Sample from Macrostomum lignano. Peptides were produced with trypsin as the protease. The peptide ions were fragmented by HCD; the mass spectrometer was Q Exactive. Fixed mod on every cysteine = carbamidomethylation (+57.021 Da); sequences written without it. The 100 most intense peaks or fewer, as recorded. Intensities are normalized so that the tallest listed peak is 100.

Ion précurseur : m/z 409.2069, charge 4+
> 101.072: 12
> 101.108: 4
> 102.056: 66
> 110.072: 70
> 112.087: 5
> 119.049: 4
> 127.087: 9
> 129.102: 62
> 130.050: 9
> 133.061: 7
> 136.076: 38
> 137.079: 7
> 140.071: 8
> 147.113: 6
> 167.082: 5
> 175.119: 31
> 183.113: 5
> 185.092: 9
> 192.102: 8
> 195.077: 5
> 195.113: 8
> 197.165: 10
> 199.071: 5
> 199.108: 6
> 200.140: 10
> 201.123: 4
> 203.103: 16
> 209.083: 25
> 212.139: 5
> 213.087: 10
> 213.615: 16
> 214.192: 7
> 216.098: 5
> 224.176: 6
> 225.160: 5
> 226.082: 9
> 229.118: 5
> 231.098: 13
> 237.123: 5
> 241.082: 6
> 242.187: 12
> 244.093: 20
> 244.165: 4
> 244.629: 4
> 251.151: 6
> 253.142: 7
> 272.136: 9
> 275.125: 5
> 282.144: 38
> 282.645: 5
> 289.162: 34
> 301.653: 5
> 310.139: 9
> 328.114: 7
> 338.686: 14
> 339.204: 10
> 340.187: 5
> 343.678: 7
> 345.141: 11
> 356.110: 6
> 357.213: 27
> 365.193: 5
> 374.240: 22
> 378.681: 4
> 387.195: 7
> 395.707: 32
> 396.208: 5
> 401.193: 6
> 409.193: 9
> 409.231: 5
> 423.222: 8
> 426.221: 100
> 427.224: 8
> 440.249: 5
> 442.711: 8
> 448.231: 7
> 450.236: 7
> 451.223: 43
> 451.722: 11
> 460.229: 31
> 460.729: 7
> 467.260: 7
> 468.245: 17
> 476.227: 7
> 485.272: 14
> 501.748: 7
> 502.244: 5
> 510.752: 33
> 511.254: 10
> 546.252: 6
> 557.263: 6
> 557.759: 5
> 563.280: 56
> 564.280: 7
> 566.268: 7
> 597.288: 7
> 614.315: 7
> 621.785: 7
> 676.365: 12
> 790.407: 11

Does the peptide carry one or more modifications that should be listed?
No.

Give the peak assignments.
- y1 +R, 175.119
- y2 +N, 289.162
- y3 +H, 426.221
- y3++, 213.615
- y4 +H, 563.280
- y4++, 282.144
- y5 +L, 676.365
- y5++, 338.686
- y6 +N, 790.407
- y6++, 395.707
- y7++ +E, 460.229
- y8++ +T, 510.752
- b2 +KL, 242.187
- b3 +D, 357.213
- b4 +Q, 485.272
- b5 +E, 614.315
- y2-NH3, 272.136
- y4-NH3, 546.252
- y6-NH3++, 387.195
- y7-H2O++, 451.223
- y8-H2O++, 501.748
- y9-H2O++, 566.268
- b2-H2O, 224.176
- b2-NH3, 225.160
- b3-H2O, 339.204
- b3-NH3, 340.187
- b4-H2O, 467.260
- b4-NH3, 468.245
- b5-NH3, 597.288
- a1, 101.108
- a2, 214.192
- internal-LD-CO, 201.123
- internal-ET-CO, 203.103
- internal-ET-H2O, 213.087
- internal-DQ-CO, 216.098
- internal-LD, 229.118
- internal-ET, 231.098
- internal-DQ, 244.093
- internal-LH, 251.151
- internal-HH, 275.125
- internal-TEN, 345.141
- internal-NLH, 365.193
- Q immonium, 101.072
- E immonium, 102.056
- H immonium, 110.072
- R-NH3 immonium, 112.087
- y4++ isotope, 282.645
- y6++ isotope, 396.208
- y3 isotope, 427.224
- y7-H2O++ isotope, 451.722
- y7++ isotope, 460.729
- y8++ isotope, 511.254
- y4 isotope, 564.280

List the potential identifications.
KLDQETENLHHNR, very strong, 99%